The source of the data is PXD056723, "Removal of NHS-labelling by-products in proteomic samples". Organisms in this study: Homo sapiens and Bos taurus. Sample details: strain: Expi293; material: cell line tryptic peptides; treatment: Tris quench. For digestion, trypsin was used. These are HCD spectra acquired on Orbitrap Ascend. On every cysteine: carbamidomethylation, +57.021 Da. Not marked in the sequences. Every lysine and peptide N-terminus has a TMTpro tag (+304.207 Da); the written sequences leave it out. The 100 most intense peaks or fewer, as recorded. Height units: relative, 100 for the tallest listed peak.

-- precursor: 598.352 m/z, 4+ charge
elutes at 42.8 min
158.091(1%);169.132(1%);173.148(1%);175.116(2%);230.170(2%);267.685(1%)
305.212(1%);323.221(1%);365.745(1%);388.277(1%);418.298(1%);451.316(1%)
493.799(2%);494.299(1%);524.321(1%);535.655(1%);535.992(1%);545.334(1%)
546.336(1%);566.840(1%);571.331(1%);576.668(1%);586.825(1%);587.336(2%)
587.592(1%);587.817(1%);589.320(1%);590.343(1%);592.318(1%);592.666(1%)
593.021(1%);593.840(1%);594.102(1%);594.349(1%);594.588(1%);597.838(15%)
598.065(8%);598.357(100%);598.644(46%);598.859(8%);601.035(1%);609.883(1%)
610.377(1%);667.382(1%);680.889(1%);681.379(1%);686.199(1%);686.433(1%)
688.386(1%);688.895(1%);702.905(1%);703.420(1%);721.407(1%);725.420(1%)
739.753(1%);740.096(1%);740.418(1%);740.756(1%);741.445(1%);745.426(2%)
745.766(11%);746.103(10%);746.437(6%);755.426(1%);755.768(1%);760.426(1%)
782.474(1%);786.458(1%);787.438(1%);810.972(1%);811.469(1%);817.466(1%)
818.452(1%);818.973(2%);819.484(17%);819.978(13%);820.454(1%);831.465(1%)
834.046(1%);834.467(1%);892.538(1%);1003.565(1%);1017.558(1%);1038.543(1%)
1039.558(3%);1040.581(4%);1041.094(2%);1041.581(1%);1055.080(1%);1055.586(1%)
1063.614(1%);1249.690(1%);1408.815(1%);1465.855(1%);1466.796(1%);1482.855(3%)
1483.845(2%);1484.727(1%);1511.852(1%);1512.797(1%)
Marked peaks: 175.12 y(1) +R; 786.46 y(7); 609.88 y(8) 2+ +K; 667.38 y(9) 2+ +D; 702.91 y(10) 2+ +A; 760.43 y(11) 2+ +D; 493.80 b(6) 2+; 586.83 b(8) 2+ +AD; 535.66 b(9) 3+ +K; 601.04 b(11) 3+ +PV; 158.09 y(1)-NH3; 545.33 b(2)-NH3; 741.45 b(4)-NH3; 892.54 b(11)-NH3 2+; 594.10 prec-NH3 4+; 598.36 prec 4+; 305.21 tag ion; 494.30 b(6) 2+ isotope; 535.99 b(9) 3+ isotope; 546.34 b(2)-NH3 isotope; 594.35 prec-NH3 4+ isotope
Ranked matches: {"RTPVIDADKPVSSQLR": "90%"}
Mods: only the fixed ones
Formula: C92[13C]14H182N26[15N]4O31
Share of listed intensity explained: 37%
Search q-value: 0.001
Neutral mass: 2389.379 Da
Order taken from the database: R1-I5, P10-V11, S12-L15